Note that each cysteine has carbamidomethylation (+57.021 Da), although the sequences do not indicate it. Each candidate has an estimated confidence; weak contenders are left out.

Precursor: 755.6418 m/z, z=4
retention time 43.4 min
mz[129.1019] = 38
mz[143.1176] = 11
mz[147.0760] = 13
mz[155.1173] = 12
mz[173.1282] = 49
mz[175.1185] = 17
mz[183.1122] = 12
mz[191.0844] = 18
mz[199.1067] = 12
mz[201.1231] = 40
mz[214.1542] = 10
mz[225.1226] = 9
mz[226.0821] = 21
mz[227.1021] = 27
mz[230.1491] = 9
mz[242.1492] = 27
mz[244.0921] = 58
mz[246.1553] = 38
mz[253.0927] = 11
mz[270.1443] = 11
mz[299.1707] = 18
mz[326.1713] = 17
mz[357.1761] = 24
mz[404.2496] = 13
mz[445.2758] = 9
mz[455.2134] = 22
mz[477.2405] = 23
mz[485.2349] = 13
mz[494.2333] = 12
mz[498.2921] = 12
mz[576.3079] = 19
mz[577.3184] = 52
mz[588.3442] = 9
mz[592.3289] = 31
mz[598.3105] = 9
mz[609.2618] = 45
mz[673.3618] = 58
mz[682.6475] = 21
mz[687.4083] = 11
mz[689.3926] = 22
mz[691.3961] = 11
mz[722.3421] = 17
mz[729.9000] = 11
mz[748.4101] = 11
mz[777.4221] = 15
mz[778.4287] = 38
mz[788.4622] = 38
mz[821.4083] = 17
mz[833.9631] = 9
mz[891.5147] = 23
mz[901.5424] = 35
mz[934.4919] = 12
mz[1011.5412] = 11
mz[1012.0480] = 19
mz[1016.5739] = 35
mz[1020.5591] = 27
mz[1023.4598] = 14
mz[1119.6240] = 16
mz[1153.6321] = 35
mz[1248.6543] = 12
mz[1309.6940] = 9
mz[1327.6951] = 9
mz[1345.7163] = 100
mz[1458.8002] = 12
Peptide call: LSSSSSNDSGNKVGIQLPEVELSVSTKKE [0.90]
Calculated monoisotopic mass: 3018.5357 Da
Bonds covered: 11 of 28
Source protein: Neuroblast differentiation-associated protein AHNAK (AHNAK, Q09666)
Organism: Homo sapiens
Neutral mass: 3018.538 Da
Explained peaks: 404.2496 y3; 592.3289 y5; 691.3961 y6; 778.4287 y7; 891.5147 y8; 1020.5591 y9; 1119.6240 y10; 1248.6543 y11; 1345.7163 y12; 673.3618 y12^2+; 1458.8002 y13; 729.9000 y13^2+; 201.1231 b2; 183.1122 b2-18; 270.1443 b3-18; 357.1761 b4-18; 173.1282 a2; 299.1707 int(GIQ); 326.1713 int(PEV); 445.2758 int(STKK); 455.2134 int(PEVE)

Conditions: Sample source (organism): Homo sapiens. Sample conditions: clinical group: histologically normal; time: fetal; material: testis; extract: basic reversed-phase peptide fractionation; method: basic reversed-phase fractionation, LTQ Orbitrap Elite; fraction: 11. Method used for fragmentation: HCD.